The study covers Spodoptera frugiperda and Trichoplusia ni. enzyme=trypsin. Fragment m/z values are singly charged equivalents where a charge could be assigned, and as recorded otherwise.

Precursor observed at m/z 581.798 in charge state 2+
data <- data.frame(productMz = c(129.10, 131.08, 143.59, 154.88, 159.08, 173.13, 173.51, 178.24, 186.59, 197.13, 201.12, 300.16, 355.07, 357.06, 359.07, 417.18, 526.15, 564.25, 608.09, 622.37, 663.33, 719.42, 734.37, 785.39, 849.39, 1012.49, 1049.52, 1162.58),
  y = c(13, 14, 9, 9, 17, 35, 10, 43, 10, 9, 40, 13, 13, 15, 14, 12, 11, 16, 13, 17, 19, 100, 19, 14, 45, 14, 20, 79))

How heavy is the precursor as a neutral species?
1161.581 Da; that is (m/z − 1.00728) times 2.

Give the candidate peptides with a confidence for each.
LSLDAVQM[Oxidation]NR
Probability: 0.99
Other possibilities: none found

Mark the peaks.
| m/z | ion |
|---|---|
| 173.13 | a2 |
| 201.12 | b2 |
| 300.16 | int(LDA) |
| 564.25 | y4 |
| 663.33 | y5 |
| 734.37 | y6 |
| 785.39 | y7-CH4SO |
| 849.39 | y7 |
| 1049.52 | y9 |

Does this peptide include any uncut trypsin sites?
Zero missed sites.